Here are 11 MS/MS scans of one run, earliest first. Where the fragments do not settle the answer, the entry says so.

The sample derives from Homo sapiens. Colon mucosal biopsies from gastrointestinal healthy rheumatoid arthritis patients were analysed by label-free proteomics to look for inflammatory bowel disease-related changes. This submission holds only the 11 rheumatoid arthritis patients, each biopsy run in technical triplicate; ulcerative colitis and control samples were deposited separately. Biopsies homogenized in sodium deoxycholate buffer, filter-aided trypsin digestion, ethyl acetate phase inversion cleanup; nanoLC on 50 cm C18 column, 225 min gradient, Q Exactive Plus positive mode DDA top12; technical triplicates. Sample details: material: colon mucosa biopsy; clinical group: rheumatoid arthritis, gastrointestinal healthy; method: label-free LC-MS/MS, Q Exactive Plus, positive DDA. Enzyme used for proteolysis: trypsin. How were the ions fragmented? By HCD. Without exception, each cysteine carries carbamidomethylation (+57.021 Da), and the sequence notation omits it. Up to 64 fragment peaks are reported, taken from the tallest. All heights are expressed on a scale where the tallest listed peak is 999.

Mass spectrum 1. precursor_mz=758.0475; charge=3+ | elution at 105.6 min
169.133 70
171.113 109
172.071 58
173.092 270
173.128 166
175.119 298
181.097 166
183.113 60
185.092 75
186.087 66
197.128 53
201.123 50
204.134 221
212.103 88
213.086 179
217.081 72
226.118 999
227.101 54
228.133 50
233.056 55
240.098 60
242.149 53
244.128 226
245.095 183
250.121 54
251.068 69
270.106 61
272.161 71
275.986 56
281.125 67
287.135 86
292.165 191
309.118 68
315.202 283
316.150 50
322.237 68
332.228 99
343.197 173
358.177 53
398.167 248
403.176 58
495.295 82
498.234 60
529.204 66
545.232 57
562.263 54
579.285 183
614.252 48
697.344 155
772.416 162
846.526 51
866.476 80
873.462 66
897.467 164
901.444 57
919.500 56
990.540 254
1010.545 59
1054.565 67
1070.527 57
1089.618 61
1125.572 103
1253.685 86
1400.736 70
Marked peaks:
  226.12 b3-H2O
  315.20 y3-NH3
  173.09 b2
  398.17 int. PDGQ
  244.13 b3
  204.13 y2
  343.20 b4
  897.47 y8
  697.34 y6
  1125.57 y10
  332.23 y3
  1253.69 y11
  495.30 y4
  272.16 int. TAV
  1400.74 y12
  270.11 int. PDG
  1010.55 y9
  545.23 int. PDGQF
  316.15 int. DIS
Best match: ATAVMPDGQFKDISLSDYKGK selected as M+1, 90%
Modifications: none
Calculated mass: 2270.1253 Da
Share of listed intensity explained: 46%
Protein match: Peroxiredoxin-1 (PRDX1, Q06830)
Position in protein: 17-37
Order not fixed by the main ion series: A1-T2, M5-Q9, S14-L15, S16-D17, G20-K21

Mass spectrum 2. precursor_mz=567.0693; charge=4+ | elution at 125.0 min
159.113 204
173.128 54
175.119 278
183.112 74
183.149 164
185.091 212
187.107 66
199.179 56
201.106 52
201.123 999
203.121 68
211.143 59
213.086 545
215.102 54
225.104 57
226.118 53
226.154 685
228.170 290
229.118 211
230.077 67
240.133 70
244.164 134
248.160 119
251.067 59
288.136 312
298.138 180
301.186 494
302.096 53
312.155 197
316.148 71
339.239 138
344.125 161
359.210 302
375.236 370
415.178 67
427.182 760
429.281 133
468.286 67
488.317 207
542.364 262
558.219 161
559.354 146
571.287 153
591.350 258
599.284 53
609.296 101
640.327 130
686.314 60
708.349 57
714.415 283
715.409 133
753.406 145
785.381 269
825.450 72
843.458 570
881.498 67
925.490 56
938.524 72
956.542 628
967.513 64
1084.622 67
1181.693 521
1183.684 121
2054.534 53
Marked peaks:
  427.18 int. PDVD
  226.15 y2-H2O
  956.54 y9
  843.46 y8
  1181.69 y11
  301.19 y3
  359.21 b3
  228.17 b2
  714.42 y7
  785.38 b7
  542.36 y5
  591.35 y11^2+
  312.16 int. PDV
  298.14 int. DIS-H2O
  344.13 int. MPD
  571.29 b5
  339.24 int. PKI
  244.16 y2
  429.28 y4
  640.33 int. PKIEGD
  825.45 y8-H2O
  938.52 y9-H2O
  316.15 int. DIS
  1084.62 y10
  211.14 b2-NH3
  302.10 int. EGD
Best match: VKMPDVDISVPKIEGDLKGPK, 99%
Modifications: none
Calculated mass: 2264.2450 Da
Share of listed intensity explained: 55%
Protein match: Neuroblast differentiation-associated protein AHNAK (AHNAK, Q09666)
Position in protein: 5143-5163
Order not fixed by the main ion series: V1-K2, P4-D5, V6-D7, I8-V10, G15-D16, P20-K21

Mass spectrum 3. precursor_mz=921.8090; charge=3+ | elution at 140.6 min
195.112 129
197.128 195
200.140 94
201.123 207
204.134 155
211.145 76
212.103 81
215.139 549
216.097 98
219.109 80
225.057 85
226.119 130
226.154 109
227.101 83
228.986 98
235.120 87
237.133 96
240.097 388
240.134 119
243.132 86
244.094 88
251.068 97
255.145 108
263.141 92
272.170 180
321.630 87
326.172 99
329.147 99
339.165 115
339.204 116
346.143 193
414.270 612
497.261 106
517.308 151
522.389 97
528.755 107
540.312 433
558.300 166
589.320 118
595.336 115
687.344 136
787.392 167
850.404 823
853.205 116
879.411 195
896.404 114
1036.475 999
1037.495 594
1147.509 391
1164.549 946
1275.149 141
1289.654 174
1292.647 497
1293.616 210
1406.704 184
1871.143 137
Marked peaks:
  1036.48 y8
  1164.55 y9
  850.40 y7
  215.14 b2
  1292.65 y10
  1147.51 y9-NH3
  197.13 b2-H2O
  272.17 y2
  558.30 y5
  687.34 y6
  255.15 y2-NH3
  326.17 b3-H2O
  216.10 int. QS
  243.13 int. LE
Best match: TLEQSNSKLEVQIKQWYETNAPR selected as M+1, 85%
Modifications: none
Calculated mass: 2761.4035 Da
Share of listed intensity explained: 44%
Protein match: Keratin, type I cytoskeletal 20 (KRT20, P35900)
Position in protein: 90-112
Order not fixed by the main ion series: T1-L2, E3-I13, T19-A21, P22-R23

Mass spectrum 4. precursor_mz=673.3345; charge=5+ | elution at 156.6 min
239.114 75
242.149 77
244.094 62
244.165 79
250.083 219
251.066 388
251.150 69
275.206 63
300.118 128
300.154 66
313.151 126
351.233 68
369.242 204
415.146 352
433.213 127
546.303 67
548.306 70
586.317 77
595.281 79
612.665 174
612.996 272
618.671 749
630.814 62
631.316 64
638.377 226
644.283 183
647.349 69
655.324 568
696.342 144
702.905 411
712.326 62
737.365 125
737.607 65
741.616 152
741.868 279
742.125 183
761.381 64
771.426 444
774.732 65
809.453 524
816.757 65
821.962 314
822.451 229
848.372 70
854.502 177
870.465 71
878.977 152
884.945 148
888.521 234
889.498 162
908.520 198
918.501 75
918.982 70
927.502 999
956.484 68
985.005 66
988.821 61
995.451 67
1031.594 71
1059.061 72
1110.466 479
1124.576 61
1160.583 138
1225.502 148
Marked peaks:
  927.50 y15^2+
  618.67 y15^3+
  771.43 y12^2+
  702.91 y11^2+
  415.15 int. DPSD
  821.96 y13^2+
  638.38 y10^2+
  644.28 int. PSDDTK
  878.98 y14^2+
  1160.58 y19^2+
  300.12 int. DPS
  313.15 int. PNT
  586.32 y14^3+
  918.50 y15-H2O^2+
  870.47 y14-NH3^2+
  1031.59 y8-NH3
  548.31 y13^3+
  918.98 y15-NH3^2+
  985.01 y16^2+
  300.15 int. LAD
  816.76 y20^3+
Best match: VLADPSDDTKGFFDPNTHENLTYVQLLRR selected as M+1, 90%
Modifications: none
Calculated mass: 3360.6739 Da
Share of listed intensity explained: 42%
Protein match: Epiplakin (EPPK1, P58107)
Order not fixed by the main ion series: V1-T9, G11-F13, N20-R29

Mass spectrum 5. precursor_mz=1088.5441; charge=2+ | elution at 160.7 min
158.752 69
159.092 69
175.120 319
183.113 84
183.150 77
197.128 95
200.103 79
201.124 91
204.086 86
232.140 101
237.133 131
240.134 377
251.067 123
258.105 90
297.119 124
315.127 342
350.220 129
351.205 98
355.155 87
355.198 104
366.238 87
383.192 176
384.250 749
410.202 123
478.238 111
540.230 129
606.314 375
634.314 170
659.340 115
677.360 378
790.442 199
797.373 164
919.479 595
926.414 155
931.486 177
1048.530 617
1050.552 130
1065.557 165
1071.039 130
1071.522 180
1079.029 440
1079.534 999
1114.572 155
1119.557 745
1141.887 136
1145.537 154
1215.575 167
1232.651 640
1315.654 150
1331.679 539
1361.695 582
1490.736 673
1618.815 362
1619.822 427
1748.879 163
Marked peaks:
  1079.53 prec-NH3^2+
  1119.56 y11
  1490.74 y14
  1232.65 y12
  1048.53 y10
  919.48 y9
  1361.70 y13
  1079.03 prec-H2O^2+
  1619.82 y15 M+1
  677.36 y7
  606.31 y6
  1618.82 y15
  315.13 b3
  175.12 y1
  790.44 y8
  797.37 b7-NH3
  926.41 b8-NH3
  540.23 b5-NH3
  297.12 b3-H2O
  410.20 b4-H2O
  659.34 y7-H2O
  232.14 y2
  201.12 int. SL
  183.11 int. SL-H2O
  200.10 b2
Best match: QADLEKEELAEELASSLSGR selected as M+1, 90%
Modifications: none
Calculated mass: 2174.0703 Da
Share of listed intensity explained: 64%
Protein match: Myosin-11 (MYH11, P35749)
Position in protein: 1705-1724
Order not fixed by the main ion series: Q1-A2, L4-E5, S15-S18

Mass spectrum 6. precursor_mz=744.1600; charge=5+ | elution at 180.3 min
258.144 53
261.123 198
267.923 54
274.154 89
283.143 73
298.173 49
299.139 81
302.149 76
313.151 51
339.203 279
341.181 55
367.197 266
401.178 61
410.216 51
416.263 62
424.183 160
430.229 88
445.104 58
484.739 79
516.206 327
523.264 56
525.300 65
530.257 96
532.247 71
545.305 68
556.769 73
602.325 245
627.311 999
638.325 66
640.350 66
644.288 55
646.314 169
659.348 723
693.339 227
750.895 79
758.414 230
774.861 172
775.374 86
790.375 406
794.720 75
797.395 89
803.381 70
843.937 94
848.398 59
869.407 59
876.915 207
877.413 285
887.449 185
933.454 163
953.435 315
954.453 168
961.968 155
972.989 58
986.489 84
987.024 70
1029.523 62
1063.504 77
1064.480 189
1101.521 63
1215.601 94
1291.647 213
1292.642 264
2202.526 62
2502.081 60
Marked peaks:
  627.31 y5
  790.38 y6
  516.21 b4
  953.44 y7
  877.41 b15^2+ M+1
  339.20 int. PLQ
  367.20 y3
  1292.64 y10 M+1
  693.34 b12^2+
  1291.65 y10
  876.92 b15^2+
  261.12 int. YP
  1064.48 y8-NH3
  774.86 b13^2+
  646.31 y10^2+
  933.45 b16^2+
  424.18 int. YYP
  961.97 b17^2+
  530.26 y4
  986.49 b8
  484.74 b8-H2O^2+
  302.15 int. PGF
  401.18 b3
  869.41 b7-H2O
  848.40 b14^2+
  644.29 b5
Best match: RDEDKDKVGNVEYFGLGNSPGFPLQYYPYYGK selected as M+1, 85%
Modifications: none
Calculated mass: 3714.7631 Da
Share of listed intensity explained: 59%
Protein match: Sodium/potassium-transporting ATPase subunit beta-1 (ATP1B1, P05026)
Position in protein: 217-248
Order not fixed by the main ion series: R1-E3, D6-V8, G9-E12, N18-F22, P23-Q25, Y30-K32

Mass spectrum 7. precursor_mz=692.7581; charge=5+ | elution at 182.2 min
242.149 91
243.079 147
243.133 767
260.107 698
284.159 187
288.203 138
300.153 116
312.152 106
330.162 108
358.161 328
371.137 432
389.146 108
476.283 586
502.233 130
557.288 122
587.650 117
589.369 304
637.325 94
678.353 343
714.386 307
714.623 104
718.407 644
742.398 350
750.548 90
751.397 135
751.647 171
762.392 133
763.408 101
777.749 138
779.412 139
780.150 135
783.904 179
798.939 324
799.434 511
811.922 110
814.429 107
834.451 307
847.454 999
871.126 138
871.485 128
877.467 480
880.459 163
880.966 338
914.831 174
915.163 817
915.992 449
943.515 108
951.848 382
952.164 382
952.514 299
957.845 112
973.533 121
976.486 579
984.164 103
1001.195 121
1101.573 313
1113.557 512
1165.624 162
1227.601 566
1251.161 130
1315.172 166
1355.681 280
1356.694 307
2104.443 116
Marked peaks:
  847.45 y7
  243.13 int. LE
  260.11 int. MQ
  718.41 y6
  476.28 y4
  976.49 y8
  1227.60 y10
  1113.56 y9
  799.43 y13^2+ M+1
  915.99 y15^2+
  742.40 y12^2+
  678.35 y11^2+
  880.97 y14^2+ M+1
  358.16 int. DLE
  798.94 y13^2+
  1101.57 y18^2+
  1356.69 y11 M+1
  589.37 y5
  1355.68 y11
  914.83 y23^3+
  880.46 y14^2+
  1165.62 y19^2+
  288.20 y2
  502.23 int. LEMQ
  557.29 y9^2+
  1001.20 y25^3+
  330.16 b3
  312.15 b3-H2O
  242.15 int. QI
Best match: TDLEMQIEGLKEELAYLKKNHEEEISTLR, 99%
Modifications: none
Calculated mass: 3458.7603 Da
Share of listed intensity explained: 61%
Protein match: Keratin, type I cytoskeletal 19 (KRT19, P08727)
Position in protein: 198-226
Order not fixed by the main ion series: T1-L3, M5-Q6, I7-L10, E12-L14, S26-T27, L28-R29

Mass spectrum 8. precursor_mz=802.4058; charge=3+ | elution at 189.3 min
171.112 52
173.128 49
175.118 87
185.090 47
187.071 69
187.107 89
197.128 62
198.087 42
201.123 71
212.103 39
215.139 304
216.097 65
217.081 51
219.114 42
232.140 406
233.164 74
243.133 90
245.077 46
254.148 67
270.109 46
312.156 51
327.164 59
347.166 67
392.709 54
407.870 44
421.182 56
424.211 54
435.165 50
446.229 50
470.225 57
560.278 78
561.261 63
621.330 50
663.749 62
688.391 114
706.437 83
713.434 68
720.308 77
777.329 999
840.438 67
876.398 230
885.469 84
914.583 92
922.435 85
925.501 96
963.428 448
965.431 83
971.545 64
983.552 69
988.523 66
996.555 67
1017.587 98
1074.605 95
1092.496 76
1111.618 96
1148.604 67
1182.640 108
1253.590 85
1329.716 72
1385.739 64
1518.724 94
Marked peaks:
  777.33 y7
  963.43 y9
  232.14 y2
  215.14 a2
  876.40 y8
  243.13 b2
  187.11 int. SV
  175.12 y1
  560.28 y5
  720.31 y6
  201.12 int. LS
  840.44 b8-H2O
  347.17 y3
  216.10 int. QS
  971.55 b9
  470.23 b5-H2O
  171.11 int. LG
  312.16 b3-H2O
  173.13 int. LS-CO
  198.09 int. QS-H2O
Best match: ELSGTIKEILGTAQSVGCNVDGR selected as M+1, 65%; alternatively ELSGTIKEILGTAQ(+0.98)SVGCNVDGR, 20%
Protein match: Large ribosomal subunit protein uL11 (RPL12, P30050)
Position in protein: 124-146

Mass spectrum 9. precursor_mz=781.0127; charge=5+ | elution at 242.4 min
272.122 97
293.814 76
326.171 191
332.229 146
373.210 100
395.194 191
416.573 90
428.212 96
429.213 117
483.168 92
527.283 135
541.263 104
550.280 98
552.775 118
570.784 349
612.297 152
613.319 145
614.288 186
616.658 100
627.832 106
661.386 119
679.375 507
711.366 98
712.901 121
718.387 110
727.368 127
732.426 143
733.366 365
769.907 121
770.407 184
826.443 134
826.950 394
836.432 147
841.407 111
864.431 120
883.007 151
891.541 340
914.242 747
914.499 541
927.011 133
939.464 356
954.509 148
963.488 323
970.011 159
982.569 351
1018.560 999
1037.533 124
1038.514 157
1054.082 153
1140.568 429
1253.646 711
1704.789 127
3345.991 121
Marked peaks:
  1018.56 y19^2+
  1253.65 b12
  679.38 y19^3+
  1140.57 b11
  826.95 y15^2+ M+1
  733.37 b14^2+
  982.57 y9
  570.78 b11^2+
  326.17 int. DIP
  770.41 y14^2+ M+1
  970.01 y18^2+
  1054.08 y20^2+
  612.30 int. PDLSQA
  883.01 y16^2+
  332.23 y3
  613.32 int. PSSLLD
  732.43 y7
  527.28 b5
  826.44 y15^2+
  769.91 y14^2+
  661.39 y6
  541.26 int. PDLSQ
  272.12 int. PSS
  428.21 b4
Best match: VAEQVGIDRGDIPDLSQAPSSLLDALEQHLASLEGKK selected as M+1, 90%
Modifications: none
Calculated mass: 3899.0276 Da
Share of listed intensity explained: 55%
Protein match: Phosphatidylinositol-binding clathrin assembly protein (PICALM, Q13492)
Position in protein: 253-289
Order not fixed by the main ion series: V1-Q4, G6-D11, P13-D14, L15-Q17, D24-Q28, H29-L30, S32-E34, G35-K37

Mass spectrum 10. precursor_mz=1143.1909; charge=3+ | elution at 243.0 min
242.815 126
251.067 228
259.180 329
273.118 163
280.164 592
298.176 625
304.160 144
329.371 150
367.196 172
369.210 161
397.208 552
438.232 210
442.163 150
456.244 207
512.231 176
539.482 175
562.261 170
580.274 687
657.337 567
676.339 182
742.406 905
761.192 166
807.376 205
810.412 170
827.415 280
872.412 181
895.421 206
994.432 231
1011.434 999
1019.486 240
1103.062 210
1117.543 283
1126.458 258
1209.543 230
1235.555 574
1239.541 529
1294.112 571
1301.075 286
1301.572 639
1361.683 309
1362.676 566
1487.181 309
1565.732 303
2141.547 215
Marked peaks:
  1011.43 y8
  580.27 y4
  1301.57 y22^2+ M+1
  298.18 b3
  280.16 b3-H2O
  1235.56 y21^2+
  1239.54 y10
  1301.08 y22^2+
  827.42 b8
  1126.46 y9
  438.23 b5-H2O
  456.24 b5
  367.20 b4-H2O
  562.26 y4-H2O
  369.21 int. PLSA
  304.16 y2
Best match: SPLSAEELMTIEDEGVLDKMLDQSTDFEER, 90%
Modifications: none
Calculated mass: 3426.5694 Da
Share of listed intensity explained: 45%
Protein match: Smoothelin (SMTN, P53814)
Position in protein: 576-605
Order not fixed by the main ion series: S1-L3, S4-A5, E6-L8, T10-M20, Q23-D26, F27-E28, E29-R30

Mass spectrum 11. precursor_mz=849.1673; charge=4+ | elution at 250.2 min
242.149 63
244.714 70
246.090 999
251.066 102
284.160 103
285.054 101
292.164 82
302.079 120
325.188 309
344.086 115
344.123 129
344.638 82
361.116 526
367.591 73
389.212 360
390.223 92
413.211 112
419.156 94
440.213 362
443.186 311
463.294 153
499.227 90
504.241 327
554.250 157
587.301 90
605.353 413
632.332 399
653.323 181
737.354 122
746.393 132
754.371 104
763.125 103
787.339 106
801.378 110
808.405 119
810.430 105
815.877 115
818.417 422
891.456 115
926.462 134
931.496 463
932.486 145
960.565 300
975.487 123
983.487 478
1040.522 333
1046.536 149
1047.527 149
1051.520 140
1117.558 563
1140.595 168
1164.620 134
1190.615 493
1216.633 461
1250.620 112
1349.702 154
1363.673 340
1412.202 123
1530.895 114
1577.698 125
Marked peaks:
  246.09 b2
  1117.56 y9
  361.12 b3
  1190.62 y21^2+
  983.49 y17^2+
  931.50 y7
  1216.63 y10
  818.42 y6
  632.33 y5
  440.21 int. DPLN
  389.21 y3
  504.24 y4
  443.19 int. NDNV
  325.19 int. PLN
  653.32 int. PLNDNV
  1046.54 y8
  926.46 y16^2+
  746.39 y12^2+
  344.12 int. MDP
  344.09 b3-NH3
  801.38 y6-NH3
Best match: NMDPLNDNVTSLLNASSDKFVADLWKDVDR selected as M+1, 85%
Modifications: none
Calculated mass: 3391.6354 Da
Share of listed intensity explained: 58%
Protein match: Myosin-11 (MYH11, P35749)
Position in protein: 595-624
Order not fixed by the main ion series: N1-M2, P4-V9, T10-L13, A15-D18, K19-F20, V28-R30